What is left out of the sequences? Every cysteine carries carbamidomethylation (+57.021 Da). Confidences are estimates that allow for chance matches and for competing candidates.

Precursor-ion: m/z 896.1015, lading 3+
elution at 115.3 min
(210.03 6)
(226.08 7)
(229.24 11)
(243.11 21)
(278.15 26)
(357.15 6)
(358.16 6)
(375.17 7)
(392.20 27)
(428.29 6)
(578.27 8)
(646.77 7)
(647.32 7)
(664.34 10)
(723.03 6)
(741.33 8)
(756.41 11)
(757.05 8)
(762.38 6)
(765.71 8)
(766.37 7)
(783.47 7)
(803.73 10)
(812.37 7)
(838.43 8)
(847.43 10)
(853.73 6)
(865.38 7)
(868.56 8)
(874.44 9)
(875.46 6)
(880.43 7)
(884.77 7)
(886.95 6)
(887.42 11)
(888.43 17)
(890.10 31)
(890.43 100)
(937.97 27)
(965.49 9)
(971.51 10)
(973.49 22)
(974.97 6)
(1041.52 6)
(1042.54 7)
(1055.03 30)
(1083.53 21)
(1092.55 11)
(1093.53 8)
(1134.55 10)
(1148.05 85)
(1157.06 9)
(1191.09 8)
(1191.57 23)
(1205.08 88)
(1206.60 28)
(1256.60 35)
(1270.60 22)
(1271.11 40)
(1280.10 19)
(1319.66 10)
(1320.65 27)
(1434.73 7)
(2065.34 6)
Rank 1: SMAENRHLQYERFIVAYGENMK (prob. 0.99)
Modifications: none | Chemical formula: C117H180N34O35S2 | Calculated mass: 2685.2792 Da | Precursor mass error: +1.3 ppm | Share of listed intensity explained: 57% | Bond coverage: 11 of 21 | From protein: Thiol S-methyltransferase TMT1B (Tmt1b, Q9DD20) | Protein's organism: Mus musculus | Residues the ladder does not order: S1-E4, N5-L8, Q9-E11, R12-I14
Peaks accounted for: 278.15 [y2]; 392.20 [y3]; 578.27 [y5]; 741.33 [y6]; 812.37 [y7]; 664.34 [y11++]; 874.44 [y14++]; 1134.55 [y18++]; 888.43 [b14++]; 937.97 [b15++]; 973.49 [b16++]; 1055.03 [b17++]; 1083.53 [b18++]; 1148.05 [b19++]; 1205.08 [b20++]; 1270.60 [b21++]; 375.17 [y3-NH3]; 890.10 [precursor-H2O+++]; 890.43 [precursor-NH3+++]; 1271.11 [b21++ isotope]

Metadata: Material from Mus musculus was analysed. The study asks how the mRNA-binding protein CLUH organises mitochondrial metabolism in liver cells in response to nutrients. Label-free proteomics compared primary hepatocytes from liver-specific Cluh knockout mice and wild-type littermates, under basal glucose-rich medium and after 2 h of HBSS starvation. The sample: material: primary hepatocytes; genotype: liver-specific Cluh knockout. Digestion enzyme: trypsin. The instrument was Q Exactive, and the fragmentation method was HCD.